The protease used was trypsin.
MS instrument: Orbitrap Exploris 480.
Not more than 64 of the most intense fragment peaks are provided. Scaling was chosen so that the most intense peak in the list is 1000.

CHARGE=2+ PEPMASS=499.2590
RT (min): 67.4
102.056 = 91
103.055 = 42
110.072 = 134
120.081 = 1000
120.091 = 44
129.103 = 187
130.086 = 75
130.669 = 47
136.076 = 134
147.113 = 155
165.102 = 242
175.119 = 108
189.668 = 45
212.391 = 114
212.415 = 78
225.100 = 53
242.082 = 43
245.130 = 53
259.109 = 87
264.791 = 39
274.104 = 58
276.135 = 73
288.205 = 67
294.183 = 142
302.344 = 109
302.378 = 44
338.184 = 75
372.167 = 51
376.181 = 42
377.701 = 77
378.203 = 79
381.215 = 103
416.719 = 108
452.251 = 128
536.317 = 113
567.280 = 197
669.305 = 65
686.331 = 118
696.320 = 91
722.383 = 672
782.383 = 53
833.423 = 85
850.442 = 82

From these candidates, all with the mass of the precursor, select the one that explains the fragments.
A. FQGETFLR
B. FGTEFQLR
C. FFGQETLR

A (FQGETFLR). A count of matched b and y ions gives 6 for A, 3 for B and 3 for C.

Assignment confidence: secure
Peak annotations:
| m/z | ion |
|---|---|
| 120.081 | Imm-F |
| 722.383 | y6 |
| 536.317 | y4 |
| 175.119 | y1 |
| 416.719 | y7-H2O++ |
| 102.056 | Imm-E |
| 259.109 | b2-NH3 |
| 833.423 | y7-NH3 |
| 850.442 | y7 |
| 276.135 | b2 |
| 288.205 | y2 |